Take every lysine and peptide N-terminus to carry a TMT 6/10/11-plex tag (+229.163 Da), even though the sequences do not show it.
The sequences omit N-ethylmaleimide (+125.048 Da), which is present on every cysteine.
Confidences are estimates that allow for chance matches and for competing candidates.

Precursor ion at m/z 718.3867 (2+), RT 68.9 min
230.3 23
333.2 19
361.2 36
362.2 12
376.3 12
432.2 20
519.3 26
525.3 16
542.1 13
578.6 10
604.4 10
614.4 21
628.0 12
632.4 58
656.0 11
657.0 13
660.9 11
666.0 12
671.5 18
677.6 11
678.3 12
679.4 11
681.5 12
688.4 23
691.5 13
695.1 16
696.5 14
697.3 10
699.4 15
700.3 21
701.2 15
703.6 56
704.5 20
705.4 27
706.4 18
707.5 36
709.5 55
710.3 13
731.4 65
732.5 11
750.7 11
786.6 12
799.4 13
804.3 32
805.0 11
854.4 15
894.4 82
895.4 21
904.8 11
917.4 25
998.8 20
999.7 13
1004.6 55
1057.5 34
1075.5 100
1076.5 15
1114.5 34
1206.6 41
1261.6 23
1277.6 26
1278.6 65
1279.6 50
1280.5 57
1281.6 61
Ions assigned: {"542.1": "y(4)", "705.4": "y(5) +Y", "804.3": "y(6) +V", "917.4": "y(7) +L", "1004.6": "y(8) +S", "1075.5": "y(9) +A", "361.2": "b(1) +M", "432.2": "b(2) +A", "519.3": "b(3) +S", "632.4": "b(4) +L", "731.4": "b(5) +V", "894.4": "b(6) +Y", "1057.5": "b(7) +Y", "1114.5": "b(8) +G", "1261.6": "b(9) +F", "525.3": "y(4)-NH3", "688.4": "y(5)-NH3", "614.4": "b(4)-H2O", "333.2": "a(1)", "604.4": "a(4)", "709.5": "prec-H2O 2+", "362.2": "b(1) isotope", "732.5": "b(5) isotope", "895.4": "b(6) isotope", "1076.5": "y(9) isotope"}
Matches:
#1 MASLVYYGFR: 0.99
Modifications: only the fixed ones
Formula: C65[13C]4H103N14[15N]O16S
Error: +3.9 ppm
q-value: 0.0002
Taxon: Mus musculus
Observed mass: 1434.759 Da

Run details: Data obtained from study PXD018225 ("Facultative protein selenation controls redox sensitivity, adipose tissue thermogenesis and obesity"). This sample is of Mus musculus origin. Digestion enzyme: trypsin. Spectra from LTQ Orbitrap Velos, fragmentation method CID. MS2 resolution: low (0.5 m/z tolerance).